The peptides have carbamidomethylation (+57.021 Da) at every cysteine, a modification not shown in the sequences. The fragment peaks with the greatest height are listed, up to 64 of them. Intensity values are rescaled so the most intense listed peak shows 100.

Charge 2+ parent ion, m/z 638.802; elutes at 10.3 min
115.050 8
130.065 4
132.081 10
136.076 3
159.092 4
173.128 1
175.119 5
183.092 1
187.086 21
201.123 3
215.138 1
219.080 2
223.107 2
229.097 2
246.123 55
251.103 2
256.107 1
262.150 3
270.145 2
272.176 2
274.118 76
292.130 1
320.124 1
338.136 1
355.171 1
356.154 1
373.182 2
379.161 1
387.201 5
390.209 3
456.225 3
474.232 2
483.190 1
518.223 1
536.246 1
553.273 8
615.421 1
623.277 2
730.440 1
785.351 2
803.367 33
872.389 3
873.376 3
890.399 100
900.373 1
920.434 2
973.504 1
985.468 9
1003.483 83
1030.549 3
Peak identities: y1 +R (175.119); y2 +S (262.150); y3 +Q (390.209); y4 +Y (553.273); y6 +YS (803.367); y7 +S (890.399); y8 +L (1003.483); b2 +SW (274.118); b3 +L (387.201); b4 +S (474.232); y3-NH3 (373.182); y4-NH3 (536.246); y5-NH3 (623.277); y6-H2O (785.351); y7-H2O (872.389); y7-NH3 (873.376); y8-H2O (985.468); b2-H2O (256.107); b4-H2O (456.225); a2 (246.123); LS-CO internal (173.128); LS internal (201.123); SY-CO internal (223.107); SY internal (251.103); YQ internal (292.130); SYS-H2O internal (320.124); SYS internal (338.136); SYQ internal (379.161); immonium Y (136.076); immonium W (159.092)
Peptide candidates:
1. SWLSYSYQSR: 99%
Molecular formula: C58H81N15O18 | Bonds covered: 7 of 9 | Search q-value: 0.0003 | Order not shown by the fragments: S1-W2, Y5-S6

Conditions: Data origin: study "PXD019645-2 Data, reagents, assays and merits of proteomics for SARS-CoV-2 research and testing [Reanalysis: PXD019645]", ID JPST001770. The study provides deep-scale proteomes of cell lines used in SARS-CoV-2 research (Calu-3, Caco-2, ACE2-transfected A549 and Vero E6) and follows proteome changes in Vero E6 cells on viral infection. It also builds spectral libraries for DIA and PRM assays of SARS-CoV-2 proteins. The digesting enzyme was trypsin. Measured on Orbitrap Fusion Lumos.